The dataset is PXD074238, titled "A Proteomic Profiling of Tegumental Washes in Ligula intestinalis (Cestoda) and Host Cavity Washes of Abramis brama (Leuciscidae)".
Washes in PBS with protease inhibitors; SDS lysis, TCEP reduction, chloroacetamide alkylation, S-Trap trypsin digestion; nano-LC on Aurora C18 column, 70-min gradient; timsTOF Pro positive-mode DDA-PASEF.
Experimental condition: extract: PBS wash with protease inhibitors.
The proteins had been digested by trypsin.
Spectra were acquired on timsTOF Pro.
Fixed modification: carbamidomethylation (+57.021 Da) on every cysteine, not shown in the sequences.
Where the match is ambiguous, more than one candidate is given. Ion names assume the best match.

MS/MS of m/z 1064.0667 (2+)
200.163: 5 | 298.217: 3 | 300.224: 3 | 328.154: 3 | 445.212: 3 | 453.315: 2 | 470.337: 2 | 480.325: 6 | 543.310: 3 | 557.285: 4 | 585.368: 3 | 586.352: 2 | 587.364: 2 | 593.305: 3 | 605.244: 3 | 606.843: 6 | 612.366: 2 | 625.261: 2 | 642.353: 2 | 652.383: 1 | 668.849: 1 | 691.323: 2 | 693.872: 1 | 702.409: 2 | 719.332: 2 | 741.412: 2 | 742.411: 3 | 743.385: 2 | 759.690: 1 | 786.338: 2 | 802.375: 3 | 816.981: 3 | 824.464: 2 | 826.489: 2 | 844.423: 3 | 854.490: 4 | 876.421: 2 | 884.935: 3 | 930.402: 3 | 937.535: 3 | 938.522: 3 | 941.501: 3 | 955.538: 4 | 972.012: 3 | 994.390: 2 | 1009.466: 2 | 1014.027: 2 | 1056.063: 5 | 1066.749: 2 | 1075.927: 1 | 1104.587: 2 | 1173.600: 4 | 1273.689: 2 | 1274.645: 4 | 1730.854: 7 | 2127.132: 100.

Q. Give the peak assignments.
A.
m/z 585.368: y5
m/z 693.872: y12++
m/z 1730.854: y16
m/z 972.012: y18++ +LV
m/z 298.217: b3 +LAL
m/z 612.366: b7
m/z 741.412: b8 +E
m/z 854.490: b9 +I
m/z 955.538: b10 +T
m/z 884.935: b17++
m/z 941.501: b18++ +L
m/z 480.325: b5-H2O
m/z 937.535: b10-H2O
m/z 2127.132: p

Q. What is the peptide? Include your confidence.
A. LALVTGGEITSTFDHPELVK (near certain, 99%)

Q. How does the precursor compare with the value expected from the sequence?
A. The theoretical m/z is 1064.0702, which gives an error of -3.3 ppm.

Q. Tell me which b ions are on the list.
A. b3, b7, b8, b9, b10, b17 and b18.

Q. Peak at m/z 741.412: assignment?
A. The signal at m/z 741.412 is annotated b8: the first 8 residues (LALVTGGE), charge 1+.

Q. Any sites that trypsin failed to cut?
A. No missed cleavages.